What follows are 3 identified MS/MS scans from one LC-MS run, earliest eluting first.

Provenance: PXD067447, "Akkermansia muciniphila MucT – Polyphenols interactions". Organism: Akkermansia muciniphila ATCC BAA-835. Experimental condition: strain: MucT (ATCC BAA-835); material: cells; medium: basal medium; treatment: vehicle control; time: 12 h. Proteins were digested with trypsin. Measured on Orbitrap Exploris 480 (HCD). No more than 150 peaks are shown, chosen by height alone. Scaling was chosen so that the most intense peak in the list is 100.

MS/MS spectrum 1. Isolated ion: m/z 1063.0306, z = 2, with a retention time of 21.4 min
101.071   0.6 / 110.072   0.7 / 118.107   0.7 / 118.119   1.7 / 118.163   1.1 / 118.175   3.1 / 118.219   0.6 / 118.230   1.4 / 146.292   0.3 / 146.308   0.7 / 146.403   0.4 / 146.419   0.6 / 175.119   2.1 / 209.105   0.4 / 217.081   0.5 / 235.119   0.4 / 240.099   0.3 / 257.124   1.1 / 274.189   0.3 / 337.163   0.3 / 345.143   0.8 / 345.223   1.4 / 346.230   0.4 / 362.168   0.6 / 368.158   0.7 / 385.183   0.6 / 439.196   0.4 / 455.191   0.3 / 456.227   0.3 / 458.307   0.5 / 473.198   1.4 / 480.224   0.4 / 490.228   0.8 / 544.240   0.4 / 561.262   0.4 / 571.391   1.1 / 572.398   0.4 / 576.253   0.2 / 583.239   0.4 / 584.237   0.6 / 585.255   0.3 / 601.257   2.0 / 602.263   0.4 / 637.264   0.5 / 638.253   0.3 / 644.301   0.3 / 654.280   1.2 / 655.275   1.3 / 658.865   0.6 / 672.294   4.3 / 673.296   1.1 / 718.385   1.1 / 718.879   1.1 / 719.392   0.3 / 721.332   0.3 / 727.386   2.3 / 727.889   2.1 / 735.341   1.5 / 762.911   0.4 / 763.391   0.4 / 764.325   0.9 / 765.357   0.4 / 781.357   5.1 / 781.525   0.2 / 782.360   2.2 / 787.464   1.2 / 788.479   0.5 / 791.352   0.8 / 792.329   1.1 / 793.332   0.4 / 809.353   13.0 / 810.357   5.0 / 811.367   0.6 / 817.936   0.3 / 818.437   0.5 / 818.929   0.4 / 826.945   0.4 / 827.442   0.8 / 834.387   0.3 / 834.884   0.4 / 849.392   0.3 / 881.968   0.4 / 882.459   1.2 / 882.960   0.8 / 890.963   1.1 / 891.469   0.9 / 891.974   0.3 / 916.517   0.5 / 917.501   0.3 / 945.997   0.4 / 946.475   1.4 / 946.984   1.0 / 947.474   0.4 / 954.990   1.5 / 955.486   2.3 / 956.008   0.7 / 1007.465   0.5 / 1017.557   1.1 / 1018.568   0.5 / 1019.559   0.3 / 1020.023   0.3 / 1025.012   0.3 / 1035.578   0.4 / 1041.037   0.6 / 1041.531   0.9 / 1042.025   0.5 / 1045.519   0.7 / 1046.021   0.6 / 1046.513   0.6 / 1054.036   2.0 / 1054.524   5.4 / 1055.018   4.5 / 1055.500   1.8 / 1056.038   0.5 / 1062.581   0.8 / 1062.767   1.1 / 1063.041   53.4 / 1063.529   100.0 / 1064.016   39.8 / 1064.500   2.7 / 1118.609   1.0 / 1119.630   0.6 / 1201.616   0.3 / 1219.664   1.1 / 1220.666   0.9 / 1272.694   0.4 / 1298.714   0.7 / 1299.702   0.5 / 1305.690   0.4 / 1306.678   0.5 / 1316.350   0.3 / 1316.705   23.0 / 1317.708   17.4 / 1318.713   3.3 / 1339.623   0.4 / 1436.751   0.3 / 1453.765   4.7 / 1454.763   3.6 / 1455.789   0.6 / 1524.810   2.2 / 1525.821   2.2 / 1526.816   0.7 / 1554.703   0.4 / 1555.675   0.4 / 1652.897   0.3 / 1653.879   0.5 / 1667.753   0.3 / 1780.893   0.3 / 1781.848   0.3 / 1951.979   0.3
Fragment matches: 175.12 (y(1)), 274.19 (y(2)), 345.22 (y(3)), 458.31 (y(4)), 571.39 (y(5)), 787.46 (y(7)), 916.52 (y(8)), 1017.56 (y(9)), 1118.61 (y(10)), 1219.66 (y(11)), 1316.71 (y(12)), 658.87 (y(12)^2), 1453.77 (y(13)), 727.39 (y(13)^2), 1524.81 (y(14)), 762.91 (y(14)^2), 826.95 (y(15)^2), 1780.89 (y(16)), 890.96 (y(16)^2), 954.99 (y(17)^2), 217.08 (b(2)), 345.14 (b(3)), 473.20 (b(4)), 601.26 (b(5)), 672.29 (b(6)), 809.35 (b(7)), 1007.47 (b(9)), 1667.75 (b(15)), 834.39 (b(15)^2), 1298.71 (y(12)-H2O), 1436.75 (y(13)-NH3), 718.39 (y(13)-H2O^2), 817.94 (y(15)-H2O^2), 881.97 (y(16)-H2O^2), 882.46 (y(16)-NH3^2), 946.00 (y(17)-H2O^2), 946.48 (y(17)-NH3^2), 455.19 (b(4)-H2O), 583.24 (b(5)-H2O), 584.24 (b(5)-NH3), 654.28 (b(6)-H2O), 655.28 (b(6)-NH3), 791.35 (b(7)-H2O), 792.33 (b(7)-NH3), 644.30 (a(6)), 781.36 (a(7)), 1054.04 (precursor-H2O^2), 1054.52 (precursor-NH3^2), 209.11 (AH internal), 235.12 (HP internal), 257.12 (QQ internal), 337.16 (QAH internal), 385.18 (QQQ internal), 101.07 (imm. Q), 110.07 (imm. H), 346.23 (y(3) isotope), 572.40 (y(5) isotope), 602.26 (b(5) isotope), 673.30 (b(6) isotope), 727.89 (y(13)^2 isotope), 782.36 (a(7) isotope), 793.33 (b(7)-NH3 isotope), 810.36 (b(7) isotope), 811.37 (b(7) 2nd isotope), 818.44 (y(15)-H2O^2 isotope), 834.88 (b(15)^2 isotope), 882.96 (y(16)-NH3^2 isotope), 891.47 (y(16)^2 isotope), 891.97 (y(16)^2 2nd isotope), 946.98 (y(17)-NH3^2 isotope), 955.49 (y(17)^2 isotope), 1018.57 (y(9) isotope), 1055.02 (precursor-NH3^2 isotope), 1220.67 (y(11) isotope), 1317.71 (y(12) isotope), 1318.71 (y(12) 2nd isotope), 1454.76 (y(13) isotope), 1525.82 (y(14) isotope), 1526.82 (y(14) 2nd isotope)
Best hit: SEQQQAHPTTTESELIAVR (confidence 0.99)
Molecular formula: C88H145N27O34
Precursor mass error: +0.9 ppm
Backbone bonds with an ion: 16 of 18
Protein's organism: Akkermansia muciniphila
Measured neutral mass: 2124.047 Da

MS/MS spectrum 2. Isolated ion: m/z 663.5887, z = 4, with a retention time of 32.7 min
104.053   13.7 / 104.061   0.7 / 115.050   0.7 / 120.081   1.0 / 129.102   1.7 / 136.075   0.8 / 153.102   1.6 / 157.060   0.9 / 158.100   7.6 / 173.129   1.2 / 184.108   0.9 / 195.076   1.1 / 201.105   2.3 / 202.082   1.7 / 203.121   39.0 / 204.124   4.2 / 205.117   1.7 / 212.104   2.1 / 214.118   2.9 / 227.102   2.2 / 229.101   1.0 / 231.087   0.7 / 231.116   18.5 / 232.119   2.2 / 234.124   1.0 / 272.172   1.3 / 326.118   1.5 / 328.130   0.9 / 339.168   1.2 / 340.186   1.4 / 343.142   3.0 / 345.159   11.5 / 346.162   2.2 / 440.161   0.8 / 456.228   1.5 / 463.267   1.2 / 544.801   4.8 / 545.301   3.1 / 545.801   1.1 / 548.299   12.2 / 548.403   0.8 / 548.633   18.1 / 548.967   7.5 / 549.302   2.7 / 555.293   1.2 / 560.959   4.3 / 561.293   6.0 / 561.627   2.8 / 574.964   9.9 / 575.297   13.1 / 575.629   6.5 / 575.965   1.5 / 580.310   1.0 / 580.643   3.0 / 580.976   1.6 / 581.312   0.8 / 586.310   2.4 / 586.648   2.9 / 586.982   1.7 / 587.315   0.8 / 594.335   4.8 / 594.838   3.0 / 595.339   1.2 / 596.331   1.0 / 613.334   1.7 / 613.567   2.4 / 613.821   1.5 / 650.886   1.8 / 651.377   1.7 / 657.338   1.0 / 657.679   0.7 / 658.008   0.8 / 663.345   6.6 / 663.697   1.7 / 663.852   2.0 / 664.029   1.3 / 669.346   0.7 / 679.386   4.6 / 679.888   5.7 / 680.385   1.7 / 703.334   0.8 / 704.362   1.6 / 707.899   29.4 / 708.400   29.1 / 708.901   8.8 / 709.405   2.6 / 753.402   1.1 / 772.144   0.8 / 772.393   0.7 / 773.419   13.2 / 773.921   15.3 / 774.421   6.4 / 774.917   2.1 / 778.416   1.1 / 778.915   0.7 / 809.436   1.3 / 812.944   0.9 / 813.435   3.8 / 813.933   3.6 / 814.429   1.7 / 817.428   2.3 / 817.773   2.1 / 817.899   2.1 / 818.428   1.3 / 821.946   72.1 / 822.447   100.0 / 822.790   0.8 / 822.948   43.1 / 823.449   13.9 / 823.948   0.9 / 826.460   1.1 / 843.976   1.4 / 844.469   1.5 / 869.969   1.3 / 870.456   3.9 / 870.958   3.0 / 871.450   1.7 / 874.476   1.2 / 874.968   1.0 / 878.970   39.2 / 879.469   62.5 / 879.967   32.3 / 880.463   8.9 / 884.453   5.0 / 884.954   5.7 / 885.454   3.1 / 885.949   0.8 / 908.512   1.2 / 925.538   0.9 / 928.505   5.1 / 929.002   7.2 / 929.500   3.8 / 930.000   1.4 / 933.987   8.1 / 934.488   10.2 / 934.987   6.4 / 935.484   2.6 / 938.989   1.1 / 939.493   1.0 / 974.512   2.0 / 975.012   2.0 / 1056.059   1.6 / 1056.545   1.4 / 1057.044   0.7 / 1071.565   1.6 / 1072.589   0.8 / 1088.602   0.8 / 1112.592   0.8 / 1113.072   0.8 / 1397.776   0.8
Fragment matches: 753.40 (y(13)^2), 874.48 (y(15)^2), 938.99 (y(16)^2), 974.51 (y(17)^2), 1056.06 (y(18)^2), 704.36 (y(18)^3), 1112.59 (y(19)^2), 817.43 (y(21)^3), 202.08 (b(2)), 129.10 (y(1)-H2O), 679.89 (y(12)-H2O^2), 884.45 (precursor^3), 104.05 (imm. M), 136.08 (imm. Y), 680.39 (y(12)-H2O^2 isotope), 939.49 (y(16)^2 isotope), 975.01 (y(17)^2 isotope)
Best hit: SNPELYAEIEEQVKAKMDEKTAK (confidence 0.90)
Molecular formula: C114H187N29O41S
Precursor mass error: +3.7 ppm
Backbone bonds with an ion: 7 of 22
Protein's organism: Akkermansia muciniphila
Measured neutral mass: 2650.326 Da

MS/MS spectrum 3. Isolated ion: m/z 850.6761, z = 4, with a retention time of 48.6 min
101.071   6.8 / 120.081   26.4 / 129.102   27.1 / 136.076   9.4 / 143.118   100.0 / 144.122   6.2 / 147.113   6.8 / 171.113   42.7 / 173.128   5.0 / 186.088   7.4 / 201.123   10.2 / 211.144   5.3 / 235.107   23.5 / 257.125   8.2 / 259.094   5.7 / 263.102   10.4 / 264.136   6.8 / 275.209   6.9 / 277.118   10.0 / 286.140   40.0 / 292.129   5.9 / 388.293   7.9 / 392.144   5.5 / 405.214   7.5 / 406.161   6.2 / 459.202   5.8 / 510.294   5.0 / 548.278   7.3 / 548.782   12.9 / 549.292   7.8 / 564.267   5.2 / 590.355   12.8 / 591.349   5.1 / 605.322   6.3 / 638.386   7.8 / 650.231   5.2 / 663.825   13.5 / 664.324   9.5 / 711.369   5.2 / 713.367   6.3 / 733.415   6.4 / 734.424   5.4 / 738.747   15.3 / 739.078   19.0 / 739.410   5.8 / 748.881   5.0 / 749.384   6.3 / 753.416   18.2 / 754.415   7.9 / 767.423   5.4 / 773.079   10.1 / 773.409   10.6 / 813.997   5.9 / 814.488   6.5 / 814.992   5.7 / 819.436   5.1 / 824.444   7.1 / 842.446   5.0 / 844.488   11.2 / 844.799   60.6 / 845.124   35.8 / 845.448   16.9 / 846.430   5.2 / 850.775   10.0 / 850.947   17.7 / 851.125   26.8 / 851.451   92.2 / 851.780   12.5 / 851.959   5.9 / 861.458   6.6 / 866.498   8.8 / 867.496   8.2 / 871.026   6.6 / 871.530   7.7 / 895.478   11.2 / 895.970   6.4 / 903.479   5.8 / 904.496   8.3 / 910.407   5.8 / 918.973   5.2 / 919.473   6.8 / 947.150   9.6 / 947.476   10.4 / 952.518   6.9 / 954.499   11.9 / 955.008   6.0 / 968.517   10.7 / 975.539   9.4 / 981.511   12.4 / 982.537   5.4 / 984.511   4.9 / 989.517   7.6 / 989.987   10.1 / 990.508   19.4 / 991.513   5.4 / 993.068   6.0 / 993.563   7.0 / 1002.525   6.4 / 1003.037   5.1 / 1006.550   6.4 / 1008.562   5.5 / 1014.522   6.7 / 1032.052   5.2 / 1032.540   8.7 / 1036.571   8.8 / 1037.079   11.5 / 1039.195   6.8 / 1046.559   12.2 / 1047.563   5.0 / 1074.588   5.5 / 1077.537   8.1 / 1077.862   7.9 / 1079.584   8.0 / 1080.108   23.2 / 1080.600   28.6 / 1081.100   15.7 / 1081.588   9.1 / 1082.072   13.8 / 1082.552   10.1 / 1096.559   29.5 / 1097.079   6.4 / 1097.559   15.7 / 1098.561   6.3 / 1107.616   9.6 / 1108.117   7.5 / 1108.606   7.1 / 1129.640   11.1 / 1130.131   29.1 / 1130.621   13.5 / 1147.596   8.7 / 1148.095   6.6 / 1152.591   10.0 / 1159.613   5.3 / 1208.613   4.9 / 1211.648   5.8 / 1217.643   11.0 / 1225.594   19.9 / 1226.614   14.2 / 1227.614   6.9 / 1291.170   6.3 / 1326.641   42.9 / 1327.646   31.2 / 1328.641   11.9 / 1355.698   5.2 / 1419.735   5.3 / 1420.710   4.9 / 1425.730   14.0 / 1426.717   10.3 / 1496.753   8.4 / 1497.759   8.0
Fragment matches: 147.11 (y(1)), 275.21 (y(2)), 388.29 (y(3)), 590.36 (y(5)), 753.42 (y(6)), 866.50 (y(7)), 981.51 (y(8)), 1096.56 (y(9)), 548.78 (y(9)^2), 1225.59 (y(10)), 1326.64 (y(11)), 663.83 (y(11)^2), 1425.73 (y(12)), 713.37 (y(12)^2), 1496.75 (y(13)), 748.88 (y(13)^2), 919.47 (y(16)^2), 1032.05 (y(18)^2), 1419.74 (y(24)^2), 171.11 (b(2)), 286.14 (b(3)), 1152.59 (b(20)^2), 129.10 (y(1)-H2O), 1208.61 (y(21)-NH3^2), 143.12 (a(2)), 846.43 (precursor-NH3^4), 392.14 (DFE internal), 406.16 (FEE internal), 510.29 (PDILA internal), 101.07 (imm. Q), 120.08 (imm. F), 136.08 (imm. Y), 144.12 (a(2) isotope), 664.32 (y(11)^2 isotope), 749.38 (y(13)^2 isotope), 754.42 (y(6) isotope), 867.50 (y(7) isotope), 1097.56 (y(9) isotope), 1098.56 (y(9) 2nd isotope), 1327.65 (y(11) isotope), 1328.64 (y(11) 2nd isotope), 1497.76 (y(13) isotope)
Best hit: GLDFEEEFLQEKPDILAVTEDDLYSDIKK (confidence 0.99)
Molecular formula: C153H235N33O54
Precursor mass error: +2.8 ppm
Backbone bonds with an ion: 17 of 28
Protein's organism: Akkermansia muciniphila
Measured neutral mass: 3398.675 Da